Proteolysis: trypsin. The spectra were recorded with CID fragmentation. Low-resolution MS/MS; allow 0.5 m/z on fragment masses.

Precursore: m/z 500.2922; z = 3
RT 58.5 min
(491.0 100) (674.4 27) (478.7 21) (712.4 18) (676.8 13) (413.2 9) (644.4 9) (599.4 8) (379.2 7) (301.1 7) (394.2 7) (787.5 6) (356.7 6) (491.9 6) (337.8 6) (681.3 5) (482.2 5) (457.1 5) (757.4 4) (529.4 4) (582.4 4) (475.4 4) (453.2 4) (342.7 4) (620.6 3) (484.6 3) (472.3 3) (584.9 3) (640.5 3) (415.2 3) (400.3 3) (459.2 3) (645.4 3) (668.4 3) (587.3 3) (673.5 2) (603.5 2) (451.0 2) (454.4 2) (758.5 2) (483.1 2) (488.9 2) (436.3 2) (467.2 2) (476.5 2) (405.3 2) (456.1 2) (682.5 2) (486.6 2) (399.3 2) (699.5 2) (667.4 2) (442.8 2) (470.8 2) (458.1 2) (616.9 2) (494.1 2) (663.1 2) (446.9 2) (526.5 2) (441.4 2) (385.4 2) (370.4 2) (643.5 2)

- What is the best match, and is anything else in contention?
  1. KLDAGNIISQQAIK - 99%

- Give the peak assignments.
  356.7,b7++
413.2,b8++
459.2,y4
587.3,y5
599.4,b6
674.4,y6
676.8,b13++ or y13-H2O++
712.4,b7
787.5,y7

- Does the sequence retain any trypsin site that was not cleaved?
  No cut occurred after K1, so the count is 1.

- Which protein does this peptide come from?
  Methionyl-tRNA formyltransferase (fmt, A6QGB6), residues 141 to 154.

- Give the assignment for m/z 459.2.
  The ion y4 accounts for m/z 459.2: the last 4 residues (QAIK), charge 1+.

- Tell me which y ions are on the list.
  y4, y5, y6 and y7.